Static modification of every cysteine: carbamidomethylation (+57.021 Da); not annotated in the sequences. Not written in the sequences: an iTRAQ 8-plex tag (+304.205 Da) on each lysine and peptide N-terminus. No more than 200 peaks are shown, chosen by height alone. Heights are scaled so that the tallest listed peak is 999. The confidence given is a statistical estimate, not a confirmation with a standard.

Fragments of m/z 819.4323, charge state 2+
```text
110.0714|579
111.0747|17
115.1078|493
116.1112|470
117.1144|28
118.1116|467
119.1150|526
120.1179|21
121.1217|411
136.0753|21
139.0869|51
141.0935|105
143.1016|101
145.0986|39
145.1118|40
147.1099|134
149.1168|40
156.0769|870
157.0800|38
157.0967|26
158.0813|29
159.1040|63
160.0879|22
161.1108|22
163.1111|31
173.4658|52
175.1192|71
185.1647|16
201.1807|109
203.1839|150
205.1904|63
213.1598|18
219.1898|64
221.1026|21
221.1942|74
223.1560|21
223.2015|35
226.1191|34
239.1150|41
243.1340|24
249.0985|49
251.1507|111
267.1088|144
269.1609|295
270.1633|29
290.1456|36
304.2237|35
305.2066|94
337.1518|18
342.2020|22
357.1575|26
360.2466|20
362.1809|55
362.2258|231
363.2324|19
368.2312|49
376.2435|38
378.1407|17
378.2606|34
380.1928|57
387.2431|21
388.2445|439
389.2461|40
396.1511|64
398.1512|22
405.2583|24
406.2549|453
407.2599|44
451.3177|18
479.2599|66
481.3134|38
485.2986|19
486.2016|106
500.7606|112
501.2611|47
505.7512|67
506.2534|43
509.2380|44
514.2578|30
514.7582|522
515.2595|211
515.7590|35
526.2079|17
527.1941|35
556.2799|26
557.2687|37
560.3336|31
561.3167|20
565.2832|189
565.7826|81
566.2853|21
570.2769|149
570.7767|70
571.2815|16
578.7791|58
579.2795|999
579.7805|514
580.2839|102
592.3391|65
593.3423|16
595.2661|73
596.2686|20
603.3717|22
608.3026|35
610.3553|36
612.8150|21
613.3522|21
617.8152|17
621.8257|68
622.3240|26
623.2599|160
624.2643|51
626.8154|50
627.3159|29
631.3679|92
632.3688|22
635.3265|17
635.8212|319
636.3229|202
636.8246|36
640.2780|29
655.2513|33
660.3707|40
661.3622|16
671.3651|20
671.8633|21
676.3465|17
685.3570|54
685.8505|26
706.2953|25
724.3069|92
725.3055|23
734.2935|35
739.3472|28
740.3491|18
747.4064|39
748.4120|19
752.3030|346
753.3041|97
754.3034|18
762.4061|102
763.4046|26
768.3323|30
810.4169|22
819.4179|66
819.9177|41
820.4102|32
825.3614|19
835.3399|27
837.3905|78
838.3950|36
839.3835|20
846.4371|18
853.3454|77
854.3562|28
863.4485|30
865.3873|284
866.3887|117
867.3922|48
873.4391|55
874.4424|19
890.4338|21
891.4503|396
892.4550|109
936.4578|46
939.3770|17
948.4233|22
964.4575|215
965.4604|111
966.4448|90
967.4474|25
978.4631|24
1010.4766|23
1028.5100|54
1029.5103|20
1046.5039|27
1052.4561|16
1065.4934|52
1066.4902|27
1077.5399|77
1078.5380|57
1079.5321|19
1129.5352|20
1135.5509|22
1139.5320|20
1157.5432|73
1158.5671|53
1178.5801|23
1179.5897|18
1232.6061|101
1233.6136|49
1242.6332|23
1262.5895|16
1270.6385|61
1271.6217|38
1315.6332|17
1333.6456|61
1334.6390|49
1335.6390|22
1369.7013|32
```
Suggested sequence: TPGAMEHELVLH 99%
Mass error: -3.0 ppm; Explained intensity: 63%; Backbone bonds with an ion: 11 of 11; Termini: one end was not made by the enzyme
Interpreted peaks: 110.0714 is immonium H, 111.0747 is immonium H isotope, 115.1078 is reporter ion, 116.1112 is reporter ion, 117.1144 is reporter ion, 118.1116 is reporter ion, 119.1150 is reporter ion, 120.1179 is reporter ion, 121.1217 is reporter ion, 156.0769 is y1, 157.0800 is y1 isotope, 185.1647 is int LV-CO, 213.1598 is int LV, 226.1191 is int PGA, 239.1150 is int EH-CO, 243.1340 is int EL, 249.0985 is int EH-H2O, 251.1507 is y2-H2O, 267.1088 is int EH, 269.1609 is y2, 270.1633 is y2 isotope, 342.2020 is int ELV, 357.1575 is int PGAM, 362.1809 is int HEL-H2O, 368.2312 is y3, 378.1407 is int EHE-H2O, 378.2606 is a1, 380.1928 is int HEL, 396.1511 is int EHE, 398.1512 is int MEH, 406.2549 is b1, 407.2599 is b1 isotope, 479.2599 is int HELV, 481.3134 is y4, 485.2986 is b2-H2O, 486.2016 is int PGAME, 505.7512 is b7-H2O++, 506.2534 is b7-H2O++ isotope, 514.7582 is b7++, 515.2595 is b7++ isotope, 515.7590 is b7++ 2nd isotope, 560.3336 is b3, 570.2769 is b8-H2O++, 570.7767 is b8-H2O++ isotope, 571.2815 is b8-H2O++ 2nd isotope, 579.2795 is b8++, 579.7805 is b8++ isotope, 580.2839 is b8++ 2nd isotope, 592.3391 is y5-H2O, 593.3423 is y5-H2O isotope, 603.3717 is a4, 610.3553 is y5, 613.3522 is b4-H2O, 623.2599 is int PGAMEH, 624.2643 is int PGAMEH isotope, 626.8154 is b9-H2O++, 627.3159 is b9-H2O++ isotope, 631.3679 is b4, 632.3688 is b4 isotope, 635.8212 is b9++, 636.3229 is b9++ isotope, 636.8246 is b9++ 2nd isotope, 676.3465 is b10-H2O++, 685.3570 is b10++, 747.4064 is y6, 748.4120 is y6 isotope, 762.4061 is b5, 763.4046 is b5 isotope, 810.4169 is p-H2O++, 873.4391 is b6-H2O, 874.4424 is b6-H2O isotope, 891.4503 is b6, 892.4550 is b6 isotope, 1028.5100 is b7, 1029.5103 is b7 isotope, 1135.5509 is y10, 1139.5320 is b8-H2O, 1157.5432 is b8, 1232.6061 is y11, 1233.6136 is y11 isotope, 1242.6332 is a9, 1270.6385 is b9, 1369.7013 is b10

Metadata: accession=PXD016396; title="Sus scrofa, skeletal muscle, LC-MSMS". Sample source (organism): Sus scrofa domesticus. Conditions of this sample: run type: fraction series; strain: Duroc x Landrace x Large White crossbred; material: longissimus dorsi skeletal muscle; multiplexed diets: control (1.31% lysine), lysine deficiency (0.83% lysine), lysine rescue, pooled reference; fraction: 10. Proteins were subjected to digestion with trypsin. MS2 spectra: HCD, acquired on Orbitrap Fusion.